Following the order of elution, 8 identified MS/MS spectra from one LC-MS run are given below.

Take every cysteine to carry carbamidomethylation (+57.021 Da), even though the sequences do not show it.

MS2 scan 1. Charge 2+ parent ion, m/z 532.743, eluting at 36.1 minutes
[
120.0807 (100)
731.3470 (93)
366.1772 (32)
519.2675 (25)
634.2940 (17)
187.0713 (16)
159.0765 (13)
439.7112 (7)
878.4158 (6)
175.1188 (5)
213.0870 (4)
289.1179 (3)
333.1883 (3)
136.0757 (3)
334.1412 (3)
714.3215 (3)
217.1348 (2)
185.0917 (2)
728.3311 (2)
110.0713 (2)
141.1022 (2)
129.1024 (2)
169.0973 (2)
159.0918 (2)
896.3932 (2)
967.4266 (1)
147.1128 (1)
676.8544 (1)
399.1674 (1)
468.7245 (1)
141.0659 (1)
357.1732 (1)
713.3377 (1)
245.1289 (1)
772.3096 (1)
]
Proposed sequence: DAFPDWSAR
P(correct): 0.99
Formula: C48H65N13O15
Cleavages seen: 6 of 8
Neutral mass: 1063.471 Da
Order not shown by the fragments: D1-A2, S7-A8
Matched peaks: 120.0807 [imm(F)], 159.0765 [a2], 159.0918 [imm(W)], 175.1188 [y1], 185.0917 [int(PD-CO)], 187.0713 [b2], 213.0870 [int(PD)], 217.1348 [int(FP-CO)], 245.1289 [int(FP)], 333.1883 [y3], 334.1412 [b3], 357.1732 [y6-H2O^2], 366.1772 [y6^2], 399.1674 [int(PDW)], 439.7112 [y7^2], 519.2675 [y4], 634.2940 [y5], 713.3377 [y6-H2O], 714.3215 [y6-NH3], 731.3470 [y6], 878.4158 [y7]

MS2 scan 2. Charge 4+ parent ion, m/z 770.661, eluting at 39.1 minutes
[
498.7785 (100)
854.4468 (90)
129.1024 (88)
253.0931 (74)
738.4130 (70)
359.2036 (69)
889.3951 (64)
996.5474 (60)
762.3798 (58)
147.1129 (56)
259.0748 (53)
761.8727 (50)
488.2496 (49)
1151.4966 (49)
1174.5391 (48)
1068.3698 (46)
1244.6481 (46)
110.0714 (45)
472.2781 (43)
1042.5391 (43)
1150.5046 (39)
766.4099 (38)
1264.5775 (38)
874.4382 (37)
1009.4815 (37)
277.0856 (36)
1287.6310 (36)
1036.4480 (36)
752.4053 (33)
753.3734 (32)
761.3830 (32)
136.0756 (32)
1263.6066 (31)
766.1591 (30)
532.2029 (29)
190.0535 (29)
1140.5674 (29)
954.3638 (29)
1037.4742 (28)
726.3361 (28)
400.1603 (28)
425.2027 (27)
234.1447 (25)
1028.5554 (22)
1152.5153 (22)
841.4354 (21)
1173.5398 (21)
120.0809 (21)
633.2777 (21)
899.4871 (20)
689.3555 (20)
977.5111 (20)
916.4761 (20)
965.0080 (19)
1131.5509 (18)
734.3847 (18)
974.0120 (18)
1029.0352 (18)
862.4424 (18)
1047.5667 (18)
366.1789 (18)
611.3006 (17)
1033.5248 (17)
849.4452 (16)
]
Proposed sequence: RSEALTESLSGLKPFTAASHPPQNVQVSK
P(correct): 0.90
Formula: C134H219N39O44
Cleavages seen: 8 of 28
From protein: Putative cytochrome b-c1 complex subunit 2 mitochondrial-like (LOC118288832, A0A2U9CT91)
Neutral mass: 3078.615 Da
Order not shown by the fragments: R1-L12, P14-S19, P22-Q26
Matched peaks: 110.0714 [imm(H)], 120.0809 [imm(F)], 129.1024 [y1-H2O], 147.1129 [y1], 234.1447 [y2], 488.2496 [int(PFTAA)], 498.7785 [y9^2], 766.1591 [precursor-H2O^4], 766.4099 [precursor-NH3^4], 854.4468 [y16^2], 899.4871 [y8], 916.4761 [b26^3], 965.0080 [b19-H2O^2], 974.0120 [b19^2], 996.5474 [y9], 1042.5391 [b20^2], 1244.6481 [b12]
Probably mixed in: EM(ox)INFYDSVYDK (2+), giving 277.0856 [b2], 425.2027 [y3], 611.3006 [y5], 889.3951 [y7], 1150.5046 [y9]

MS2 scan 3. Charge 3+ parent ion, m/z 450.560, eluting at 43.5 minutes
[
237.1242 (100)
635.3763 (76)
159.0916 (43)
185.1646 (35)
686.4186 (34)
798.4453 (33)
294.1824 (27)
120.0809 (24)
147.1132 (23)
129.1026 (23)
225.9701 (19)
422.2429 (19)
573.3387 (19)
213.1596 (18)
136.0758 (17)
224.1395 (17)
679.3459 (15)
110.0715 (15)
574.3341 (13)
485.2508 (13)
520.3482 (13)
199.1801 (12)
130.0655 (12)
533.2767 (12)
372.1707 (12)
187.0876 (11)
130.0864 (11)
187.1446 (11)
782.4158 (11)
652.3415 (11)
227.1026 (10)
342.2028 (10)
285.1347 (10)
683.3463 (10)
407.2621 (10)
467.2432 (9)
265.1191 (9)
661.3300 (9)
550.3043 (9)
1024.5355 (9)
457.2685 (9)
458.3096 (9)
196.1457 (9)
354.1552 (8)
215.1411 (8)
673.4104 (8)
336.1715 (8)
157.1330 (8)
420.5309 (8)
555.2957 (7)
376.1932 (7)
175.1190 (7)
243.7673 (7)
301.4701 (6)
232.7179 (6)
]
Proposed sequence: HFSLWEQAGFK
P(correct): 0.99
Formula: C65H88N16O16
Cleavages seen: 8 of 10
Neutral mass: 1348.658 Da
Order not shown by the fragments: H1-F2, A8-G9
Matched peaks: 110.0715 [imm(H)], 120.0809 [imm(F)], 129.1026 [y1-H2O], 130.0864 [y1-NH3], 147.1132 [y1], 159.0916 [imm(W)], 285.1347 [b2], 294.1824 [y2], 336.1715 [b5^2], 354.1552 [b3-H2O], 372.1707 [b3], 422.2429 [y4], 467.2432 [b4-H2O], 485.2508 [b4], 533.2767 [y9^2], 550.3043 [y5], 661.3300 [y6-H2O], 679.3459 [y6]

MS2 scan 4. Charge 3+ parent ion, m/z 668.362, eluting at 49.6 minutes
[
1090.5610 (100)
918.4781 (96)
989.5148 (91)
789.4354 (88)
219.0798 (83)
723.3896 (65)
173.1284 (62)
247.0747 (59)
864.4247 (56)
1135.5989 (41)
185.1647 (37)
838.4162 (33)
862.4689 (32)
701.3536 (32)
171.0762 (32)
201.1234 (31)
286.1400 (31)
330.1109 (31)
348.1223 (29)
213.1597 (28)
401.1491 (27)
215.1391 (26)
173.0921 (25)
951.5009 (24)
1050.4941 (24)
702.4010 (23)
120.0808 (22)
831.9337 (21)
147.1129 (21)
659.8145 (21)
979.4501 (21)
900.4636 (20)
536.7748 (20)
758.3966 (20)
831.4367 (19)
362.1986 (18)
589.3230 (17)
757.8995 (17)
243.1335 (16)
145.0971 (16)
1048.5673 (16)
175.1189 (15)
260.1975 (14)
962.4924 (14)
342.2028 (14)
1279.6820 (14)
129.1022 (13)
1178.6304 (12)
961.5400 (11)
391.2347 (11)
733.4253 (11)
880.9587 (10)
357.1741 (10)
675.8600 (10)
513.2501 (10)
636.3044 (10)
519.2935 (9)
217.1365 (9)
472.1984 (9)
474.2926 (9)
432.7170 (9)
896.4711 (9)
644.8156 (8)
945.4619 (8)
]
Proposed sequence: EIVFIIQSQSHYFHVR
P(correct): 0.90
Formula: C94H139N25O24
Cleavages seen: 7 of 15
Neutral mass: 2002.064 Da
Order not shown by the fragments: E1-I2, Q7-Q9, S10-V15
Matched peaks: 120.0808 [imm(F)], 175.1189 [y1], 215.1391 [a2], 243.1335 [b2], 342.2028 [b3], 636.3044 [y10-NH3^2], 644.8156 [y10^2], 701.3536 [y11^2], 757.8995 [y12^2], 758.3966 [y12^2+i], 831.4367 [y13^2], 831.9337 [y13^2+i], 880.9587 [y14^2], 945.4619 [y7]
Probably mixed in: DMTAESLDDVLK (2+), giving 147.1129 [y1], 247.0747 [b2], 260.1975 [y2], 348.1223 [b3], 474.2926 [y4], 589.3230 [y5], 702.4010 [y6], 789.4354 [y7], 918.4781 [y8], 989.5148 [y9], 1090.5610 [y10]

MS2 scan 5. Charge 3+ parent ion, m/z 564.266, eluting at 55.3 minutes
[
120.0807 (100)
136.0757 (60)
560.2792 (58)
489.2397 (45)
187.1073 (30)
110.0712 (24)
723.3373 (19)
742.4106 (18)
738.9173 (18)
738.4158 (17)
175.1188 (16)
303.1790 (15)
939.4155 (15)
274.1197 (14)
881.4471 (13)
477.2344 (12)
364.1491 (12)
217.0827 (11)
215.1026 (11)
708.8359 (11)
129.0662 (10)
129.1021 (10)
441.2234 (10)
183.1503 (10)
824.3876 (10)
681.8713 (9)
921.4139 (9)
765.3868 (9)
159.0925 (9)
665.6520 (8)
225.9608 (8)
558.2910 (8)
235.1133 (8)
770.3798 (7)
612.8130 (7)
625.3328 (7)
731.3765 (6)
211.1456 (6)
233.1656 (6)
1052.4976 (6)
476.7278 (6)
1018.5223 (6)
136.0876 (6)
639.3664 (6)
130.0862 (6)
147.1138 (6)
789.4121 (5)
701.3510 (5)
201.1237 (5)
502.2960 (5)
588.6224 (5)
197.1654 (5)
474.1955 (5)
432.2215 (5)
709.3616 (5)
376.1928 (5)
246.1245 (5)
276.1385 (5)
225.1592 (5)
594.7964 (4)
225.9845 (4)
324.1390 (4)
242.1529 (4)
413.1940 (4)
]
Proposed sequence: GAFSEFLDTYAGEQR
P(correct): 0.90
Formula: C75H107N19O26
Cleavages seen: 11 of 14
Neutral mass: 1689.776 Da
Order not shown by the fragments: G1-A2, S4-F6
Matched peaks: 120.0807 [imm(F)], 129.0662 [b2], 136.0757 [imm(Y)], 175.1188 [y1], 217.0827 [int(SE)], 276.1385 [b3], 303.1790 [y2], 364.1491 [int(FSE)], 432.2215 [y3], 474.1955 [b5-H2O], 477.2344 [int(SEFL)], 489.2397 [y4], 560.2792 [y5], 723.3373 [y6], 824.3876 [y7], 921.4139 [y8-H2O], 939.4155 [y8], 1052.4976 [y9]

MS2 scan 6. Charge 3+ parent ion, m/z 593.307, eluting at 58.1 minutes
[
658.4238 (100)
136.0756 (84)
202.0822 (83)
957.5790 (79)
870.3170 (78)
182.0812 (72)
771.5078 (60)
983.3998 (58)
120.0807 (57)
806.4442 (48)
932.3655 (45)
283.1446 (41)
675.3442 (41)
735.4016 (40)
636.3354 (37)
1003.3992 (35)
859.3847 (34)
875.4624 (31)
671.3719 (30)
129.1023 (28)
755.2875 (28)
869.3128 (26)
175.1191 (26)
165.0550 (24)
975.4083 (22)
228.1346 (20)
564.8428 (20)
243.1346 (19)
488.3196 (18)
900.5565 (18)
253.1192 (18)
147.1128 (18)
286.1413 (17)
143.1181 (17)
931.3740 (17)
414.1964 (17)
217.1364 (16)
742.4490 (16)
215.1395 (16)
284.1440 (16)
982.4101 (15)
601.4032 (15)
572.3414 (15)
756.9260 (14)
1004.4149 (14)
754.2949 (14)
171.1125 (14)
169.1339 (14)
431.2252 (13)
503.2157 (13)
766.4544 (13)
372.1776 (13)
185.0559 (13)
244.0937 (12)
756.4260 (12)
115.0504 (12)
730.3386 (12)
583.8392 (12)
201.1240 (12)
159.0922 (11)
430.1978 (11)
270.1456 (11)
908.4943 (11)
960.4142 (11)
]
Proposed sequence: LEEMINELAVAM(ox)TAVK
P(correct): 0.90
Formula: C76H132N18O26S2
Cleavages seen: 9 of 15
From protein: Transmembrane p24 trafficking protein 2 (TMED2, A0A8D3AEG9)
Neutral mass: 1776.899 Da
Order not shown by the fragments: L1-E2, I5-N6, A11-V15
Matched peaks: 129.1023 [y1-H2O], 147.1128 [y1], 201.1240 [y4-NH3^2], 215.1395 [a2], 243.1346 [b2], 372.1776 [b3], 503.2157 [b4], 572.3414 [y6-CH4SO], 636.3354 [y6], 730.3386 [b6], 735.4016 [y7], 742.4490 [y8-CH4SO], 806.4442 [y8], 859.3847 [b7]

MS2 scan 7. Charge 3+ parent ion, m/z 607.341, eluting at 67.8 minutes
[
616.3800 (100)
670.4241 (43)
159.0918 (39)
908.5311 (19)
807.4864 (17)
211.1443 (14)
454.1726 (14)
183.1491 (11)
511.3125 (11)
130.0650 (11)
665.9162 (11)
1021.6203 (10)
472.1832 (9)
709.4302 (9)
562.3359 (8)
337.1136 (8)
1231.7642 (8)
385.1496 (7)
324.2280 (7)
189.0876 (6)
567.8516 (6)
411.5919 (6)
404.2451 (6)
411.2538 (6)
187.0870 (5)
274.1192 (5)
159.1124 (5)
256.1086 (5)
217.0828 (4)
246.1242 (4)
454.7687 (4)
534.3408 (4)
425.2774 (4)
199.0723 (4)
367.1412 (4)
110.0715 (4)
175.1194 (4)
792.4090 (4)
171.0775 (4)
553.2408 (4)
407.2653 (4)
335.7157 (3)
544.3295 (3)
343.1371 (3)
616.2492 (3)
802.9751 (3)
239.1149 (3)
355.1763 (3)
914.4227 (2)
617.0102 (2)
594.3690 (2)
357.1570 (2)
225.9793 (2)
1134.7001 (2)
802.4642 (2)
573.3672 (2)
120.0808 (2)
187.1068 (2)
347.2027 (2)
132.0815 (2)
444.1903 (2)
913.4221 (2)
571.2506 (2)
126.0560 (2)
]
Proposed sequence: ESWSVPLLTHPLLATR
P(correct): 0.99
Formula: C84H134N22O23
Cleavages seen: 12 of 15
From protein: PH domain-containing protein (F2P81_006709, A0A6A4TD49)
Neutral mass: 1819.001 Da
Order not shown by the fragments: E1-S2, A14-T15
Matched peaks: 110.0715 [imm(H)], 159.0918 [imm(W)], 159.1124 [int(SV-CO)], 175.1194 [y1], 183.1491 [int(PL-CO)], 187.1068 [int(SV)], 189.0876 [a2], 199.0723 [b2-H2O], 211.1443 [int(PL)], 217.0828 [b2], 239.1149 [int(TH)], 246.1242 [int(SW-CO)], 256.1086 [int(SW-H2O)], 274.1192 [int(SW)], 324.2280 [int(PLL)], 335.7157 [y6^2], 347.2027 [y3], 385.1496 [b3-H2O], 404.2451 [y7^2], 425.2774 [int(PLLT)], 454.7687 [y8^2], 472.1832 [b4-H2O], 511.3125 [y9^2], 562.3359 [int(PLLTH)], 567.8516 [y10^2], 571.2506 [b5-H2O], 573.3672 [y5], 616.3800 [y11^2], 665.9162 [y12^2], 670.4241 [y6], 709.4302 [y13^2], 802.4642 [y14^2], 807.4864 [y7], 908.5311 [y8], 1021.6203 [y9], 1134.7001 [y10], 1231.7642 [y11]

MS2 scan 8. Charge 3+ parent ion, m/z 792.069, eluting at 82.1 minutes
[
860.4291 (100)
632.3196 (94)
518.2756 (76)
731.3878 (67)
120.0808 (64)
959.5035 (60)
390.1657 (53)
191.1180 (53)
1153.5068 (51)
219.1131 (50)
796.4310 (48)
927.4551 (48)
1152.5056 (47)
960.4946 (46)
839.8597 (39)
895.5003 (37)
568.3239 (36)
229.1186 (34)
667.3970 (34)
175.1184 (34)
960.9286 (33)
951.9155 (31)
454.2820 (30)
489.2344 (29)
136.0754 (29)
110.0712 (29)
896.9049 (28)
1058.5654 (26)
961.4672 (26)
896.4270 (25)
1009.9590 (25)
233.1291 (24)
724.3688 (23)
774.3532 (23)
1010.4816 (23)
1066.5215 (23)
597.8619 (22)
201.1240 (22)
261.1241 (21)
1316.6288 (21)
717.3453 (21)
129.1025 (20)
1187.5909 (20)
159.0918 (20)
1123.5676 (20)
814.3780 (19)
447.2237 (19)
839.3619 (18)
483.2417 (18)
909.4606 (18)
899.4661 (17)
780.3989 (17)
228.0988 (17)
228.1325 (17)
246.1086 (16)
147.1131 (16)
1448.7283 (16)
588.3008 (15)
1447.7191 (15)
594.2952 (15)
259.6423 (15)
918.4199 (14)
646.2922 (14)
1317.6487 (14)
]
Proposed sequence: AFLDFYGLPYEVVEVNPVM(ox)R
P(correct): 0.99
Formula: C112H164N24O31S
Cleavages seen: 13 of 19
Neutral mass: 2373.185 Da
Order not shown by the fragments: A1-F2, L3-D4, Y6-G7, P9-Y10, P17-M19
Matched peaks: 120.0808 [imm(F)], 136.0754 [imm(Y)], 175.1184 [y1], 191.1180 [a2], 201.1240 [int(LD-CO)], 219.1131 [b2], 229.1186 [int(LD)], 233.1291 [int(PY-CO)], 259.6423 [y4^2], 261.1241 [int(PY)], 390.1657 [int(PYE)], 447.2237 [b4], 489.2344 [int(PYEV)], 518.2756 [y4], 568.3239 [y5-CH4SO], 588.3008 [int(PYEVV)], 594.2952 [b5], 632.3196 [y5], 717.3453 [int(PYEVVE)], 724.3688 [y12^2], 731.3878 [y6], 796.4310 [y7-CH4SO], 814.3780 [b7], 860.4291 [y7], 895.5003 [y8-CH4SO], 899.4661 [a8], 909.4606 [b8-H2O], 927.4551 [b8], 959.5035 [y8], 1058.5654 [y9], 1187.5909 [b10], 1316.6288 [b11], 1447.7191 [y12], 1448.7283 [y12+i]
Probably mixed in: SGTVWMQQILVQIMDAAHPEQAEDGHNR (4+), giving 246.1086 [b3], 483.2417 [y4], 918.4199 [b8], 1152.5056 [y10]

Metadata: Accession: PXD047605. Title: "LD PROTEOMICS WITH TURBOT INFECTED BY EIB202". Sample from Scophthalmus maximus. Proteolytic enzyme: trypsin. Spectra were acquired by HCD fragmentation; the instrument was Q Exactive HF.